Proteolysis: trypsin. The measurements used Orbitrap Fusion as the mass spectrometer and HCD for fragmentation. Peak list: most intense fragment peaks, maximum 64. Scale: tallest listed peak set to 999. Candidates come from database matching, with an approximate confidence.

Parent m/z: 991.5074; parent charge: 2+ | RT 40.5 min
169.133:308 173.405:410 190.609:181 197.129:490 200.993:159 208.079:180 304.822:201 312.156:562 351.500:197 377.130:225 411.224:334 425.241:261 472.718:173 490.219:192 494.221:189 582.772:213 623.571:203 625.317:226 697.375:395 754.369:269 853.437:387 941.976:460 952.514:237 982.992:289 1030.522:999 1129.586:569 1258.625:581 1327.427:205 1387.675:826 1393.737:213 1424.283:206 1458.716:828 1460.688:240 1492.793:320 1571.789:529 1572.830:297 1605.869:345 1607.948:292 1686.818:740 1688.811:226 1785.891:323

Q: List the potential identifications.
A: VPVDLAEEVGLRDVINDE
Estimated confidence: 0.99

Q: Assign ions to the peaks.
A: y9 at 1030.522; y13 at 1458.716; y12 at 1387.675; y15 at 1686.818; y11 at 1258.625; y10 at 1129.586; internal PVD at 312.156; y14 at 1571.789; b2 at 197.129; y17++ at 941.976; b13++ at 697.375; b8 at 853.437; b15 at 1605.869; b4 at 411.224; y16 at 1785.891; b14 at 1492.793; a2 at 169.133; parent-NH3++ at 982.992; internal PVDL at 425.241; b9 at 952.514; internal PVDLAE at 625.317; y3 at 377.130; b13 at 1393.737; y4 at 490.219

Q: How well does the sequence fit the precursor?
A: The calculated value is m/z 991.5075, and the resulting error is -0.1 ppm.

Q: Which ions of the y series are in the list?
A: y3, y4, y9, y10, y11, y12, y13, y14, y15, y16 and y17.

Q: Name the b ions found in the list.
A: b2, b4, b8, b9, b13, b14 and b15.

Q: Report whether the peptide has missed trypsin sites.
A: 1 missed, following R12.